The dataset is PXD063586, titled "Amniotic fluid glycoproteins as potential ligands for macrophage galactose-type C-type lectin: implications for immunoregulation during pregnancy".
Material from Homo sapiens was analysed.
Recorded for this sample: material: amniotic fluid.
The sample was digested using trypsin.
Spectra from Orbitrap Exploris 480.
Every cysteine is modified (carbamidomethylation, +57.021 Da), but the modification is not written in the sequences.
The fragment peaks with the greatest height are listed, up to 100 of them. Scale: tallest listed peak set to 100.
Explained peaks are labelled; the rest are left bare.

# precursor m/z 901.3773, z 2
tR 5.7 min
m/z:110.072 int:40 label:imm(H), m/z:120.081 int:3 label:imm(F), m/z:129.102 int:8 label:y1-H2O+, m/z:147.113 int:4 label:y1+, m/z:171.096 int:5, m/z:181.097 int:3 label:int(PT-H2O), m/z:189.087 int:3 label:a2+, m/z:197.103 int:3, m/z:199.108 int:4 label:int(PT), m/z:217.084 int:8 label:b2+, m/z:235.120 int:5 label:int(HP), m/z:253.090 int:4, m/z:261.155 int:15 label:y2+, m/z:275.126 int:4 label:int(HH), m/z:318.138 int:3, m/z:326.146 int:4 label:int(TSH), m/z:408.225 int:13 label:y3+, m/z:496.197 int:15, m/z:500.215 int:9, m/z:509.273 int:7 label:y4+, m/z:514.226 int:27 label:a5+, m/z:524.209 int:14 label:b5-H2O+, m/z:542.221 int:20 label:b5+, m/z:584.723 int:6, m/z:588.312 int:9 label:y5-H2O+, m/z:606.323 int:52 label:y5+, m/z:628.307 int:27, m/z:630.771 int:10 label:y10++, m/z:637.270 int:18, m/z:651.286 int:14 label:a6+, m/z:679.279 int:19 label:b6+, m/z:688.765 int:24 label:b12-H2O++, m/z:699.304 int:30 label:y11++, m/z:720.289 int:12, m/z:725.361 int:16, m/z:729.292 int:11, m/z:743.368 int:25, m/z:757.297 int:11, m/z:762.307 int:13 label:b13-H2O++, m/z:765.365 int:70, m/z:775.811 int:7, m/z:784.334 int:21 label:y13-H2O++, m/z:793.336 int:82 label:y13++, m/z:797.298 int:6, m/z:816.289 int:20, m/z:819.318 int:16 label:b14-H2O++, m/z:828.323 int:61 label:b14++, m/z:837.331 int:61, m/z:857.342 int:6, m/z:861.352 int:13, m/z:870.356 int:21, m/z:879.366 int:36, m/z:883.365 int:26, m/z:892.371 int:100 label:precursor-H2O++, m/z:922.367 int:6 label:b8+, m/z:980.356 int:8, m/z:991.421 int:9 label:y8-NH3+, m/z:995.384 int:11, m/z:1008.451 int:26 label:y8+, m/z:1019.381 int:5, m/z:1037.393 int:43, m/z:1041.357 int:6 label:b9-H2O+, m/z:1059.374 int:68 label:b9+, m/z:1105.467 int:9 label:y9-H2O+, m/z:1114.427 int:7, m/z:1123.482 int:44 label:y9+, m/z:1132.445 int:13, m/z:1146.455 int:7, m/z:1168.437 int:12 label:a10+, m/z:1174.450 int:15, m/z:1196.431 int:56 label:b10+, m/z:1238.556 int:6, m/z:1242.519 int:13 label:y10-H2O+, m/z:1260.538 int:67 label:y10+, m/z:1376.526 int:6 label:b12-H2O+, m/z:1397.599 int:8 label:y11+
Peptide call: TDTSHHDQDHPTFNK with a sodium ion in place of a proton (+21.982 Da) (unlocalised)
How sure: probable
Species: Homo sapiens
Neutral mass: 1800.740 Da